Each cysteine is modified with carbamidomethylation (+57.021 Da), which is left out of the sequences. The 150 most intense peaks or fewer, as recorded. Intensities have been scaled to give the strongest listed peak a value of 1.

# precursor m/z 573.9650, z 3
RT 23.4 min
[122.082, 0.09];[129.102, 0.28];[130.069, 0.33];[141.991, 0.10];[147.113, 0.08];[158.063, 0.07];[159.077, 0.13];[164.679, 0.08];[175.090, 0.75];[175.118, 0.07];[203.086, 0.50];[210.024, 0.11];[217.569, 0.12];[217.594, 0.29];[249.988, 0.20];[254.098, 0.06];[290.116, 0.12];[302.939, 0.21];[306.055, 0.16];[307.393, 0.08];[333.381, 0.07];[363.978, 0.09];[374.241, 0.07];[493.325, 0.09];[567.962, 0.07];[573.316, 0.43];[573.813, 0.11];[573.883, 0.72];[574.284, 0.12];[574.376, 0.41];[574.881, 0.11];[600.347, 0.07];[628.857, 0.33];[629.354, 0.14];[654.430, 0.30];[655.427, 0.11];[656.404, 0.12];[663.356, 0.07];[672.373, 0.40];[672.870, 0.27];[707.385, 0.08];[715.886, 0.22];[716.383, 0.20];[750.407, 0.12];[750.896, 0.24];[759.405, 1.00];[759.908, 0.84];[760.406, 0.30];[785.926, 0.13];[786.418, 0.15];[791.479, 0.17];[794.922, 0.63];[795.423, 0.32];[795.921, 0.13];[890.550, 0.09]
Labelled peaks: y1 +K (147.113) | y3 +NL (374.241) | y6 +PGK (656.404) | y11(2+) (600.347) | y12(2+) +G (628.857) | y13(2+) +S (672.373) | y14(2+) +S (715.886) | y15(2+) +S (759.405) | y16(2+) +A (794.922) | b2 +MA (203.086) | b3 +S (290.116) | y1-H2O (129.102) | y13-H2O(2+) (663.356) | y14-NH3(2+) (707.385) | y15-H2O(2+) (750.407) | y15-NH3(2+) (750.896) | y16-H2O(2+) (785.926) | y16-NH3(2+) (786.418) | a2 (175.090) | precursor-H2O(3+) (567.962) | internal AS (159.077) | y12(2+) isotope (629.354) | y13(2+) isotope (672.870) | y14(2+) isotope (716.383) | y15(2+) isotope (759.908) | y15(2+) 2nd isotope (760.406) | y16(2+) isotope (795.423) | y16(2+) 2nd isotope (795.921)
Matches:
#1 MASSSGTATNRPGKNLK, 99%
PTMs: none
Precursor error: -0.1 ppm
Share of listed intensity explained: 62%
Organism: Homo sapiens
Order taken from the database: T7-R11, P12-K14, N15-L16

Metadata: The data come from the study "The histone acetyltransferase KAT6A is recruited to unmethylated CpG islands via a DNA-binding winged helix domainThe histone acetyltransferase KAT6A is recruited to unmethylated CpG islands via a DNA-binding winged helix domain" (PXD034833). This sample is of Homo sapiens origin. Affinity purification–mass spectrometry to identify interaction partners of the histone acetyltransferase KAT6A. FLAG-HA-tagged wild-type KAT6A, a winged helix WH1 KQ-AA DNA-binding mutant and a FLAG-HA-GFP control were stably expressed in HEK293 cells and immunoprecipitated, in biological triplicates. Sample details: strain: HEK293; material: cells; extract: FLAG immunoprecipitation. Protease used: trypsin. The fragmentation method was HCD, and the measurements were made on Q Exactive HF.